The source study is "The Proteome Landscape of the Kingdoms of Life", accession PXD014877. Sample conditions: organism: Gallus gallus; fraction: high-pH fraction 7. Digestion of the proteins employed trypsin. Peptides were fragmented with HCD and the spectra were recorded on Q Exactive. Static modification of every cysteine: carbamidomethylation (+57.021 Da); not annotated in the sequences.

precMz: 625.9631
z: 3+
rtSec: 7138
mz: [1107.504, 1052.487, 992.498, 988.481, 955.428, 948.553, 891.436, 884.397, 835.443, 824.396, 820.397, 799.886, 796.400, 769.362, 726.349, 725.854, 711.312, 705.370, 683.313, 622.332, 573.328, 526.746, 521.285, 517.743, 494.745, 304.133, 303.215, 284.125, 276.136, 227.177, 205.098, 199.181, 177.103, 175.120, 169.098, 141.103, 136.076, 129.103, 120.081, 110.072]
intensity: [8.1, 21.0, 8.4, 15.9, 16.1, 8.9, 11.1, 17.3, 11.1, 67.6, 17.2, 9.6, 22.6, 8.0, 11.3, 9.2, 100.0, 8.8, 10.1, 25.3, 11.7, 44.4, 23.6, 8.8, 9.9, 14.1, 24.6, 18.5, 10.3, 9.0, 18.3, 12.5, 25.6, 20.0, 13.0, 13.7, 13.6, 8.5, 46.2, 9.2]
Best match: YRDFEIPADM(ox)TGVW(kyn)R (85%)
Elemental formula: C83H122N22O26S
Calculated monoisotopic mass: 1874.8621 Da
Explained intensity: 73%
Cleavages seen: 8 of 14
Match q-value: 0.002
Neutral mass: 1874.867 Da
Fragment ions: 120.081 -> Imm-F; 136.076 -> Imm-Y; 141.103 -> internal PA-CO; 169.098 -> internal PA; 175.120 -> y1; 284.125 -> internal PAD; 494.745 -> y9-CH4SO++; 517.743 -> y9-H2O++; 521.285 -> y4; 526.746 -> y9++; 622.332 -> y5; 683.313 -> a5; 705.370 -> y6-CH4SO; 711.312 -> b5; 769.362 -> y6; 796.400 -> a6; 820.397 -> y7-CH4SO; 824.396 -> b6; 884.397 -> y7; 891.436 -> y8-CH4SO; 955.428 -> y8; 988.481 -> y9-CH4SO; 1052.487 -> y9; 1107.504 -> b9